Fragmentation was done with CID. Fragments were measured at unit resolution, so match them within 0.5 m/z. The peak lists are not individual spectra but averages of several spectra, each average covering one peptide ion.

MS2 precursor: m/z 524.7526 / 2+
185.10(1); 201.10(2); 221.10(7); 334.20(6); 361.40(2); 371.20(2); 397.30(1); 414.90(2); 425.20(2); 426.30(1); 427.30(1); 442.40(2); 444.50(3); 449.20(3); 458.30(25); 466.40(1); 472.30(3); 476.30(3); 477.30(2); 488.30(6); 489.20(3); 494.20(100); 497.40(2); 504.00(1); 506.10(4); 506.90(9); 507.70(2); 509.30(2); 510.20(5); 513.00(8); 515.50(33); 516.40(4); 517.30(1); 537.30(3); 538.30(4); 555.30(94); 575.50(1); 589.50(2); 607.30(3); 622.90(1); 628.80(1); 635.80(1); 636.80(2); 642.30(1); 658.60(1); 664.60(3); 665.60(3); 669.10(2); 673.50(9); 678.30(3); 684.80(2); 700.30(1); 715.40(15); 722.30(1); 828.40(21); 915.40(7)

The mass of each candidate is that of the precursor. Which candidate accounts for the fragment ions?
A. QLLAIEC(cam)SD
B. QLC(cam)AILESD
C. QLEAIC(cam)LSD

C
Series b and y, matched ions: 6 for A, 3 for B and 11 for C.

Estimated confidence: 0.99
Peak labels: 221.10 = y2, 334.20 = y3, 371.20 = b3, 425.20 = b4-NH3, 476.30 = y4-H2O, 494.20 = y4, 515.50 = precursor-H2O 2+, 537.30 = b5-H2O, 538.30 = b5-NH3, 555.30 = b5, 607.30 = y5, 678.30 = y6, 715.40 = b6, 828.40 = b7, 915.40 = b8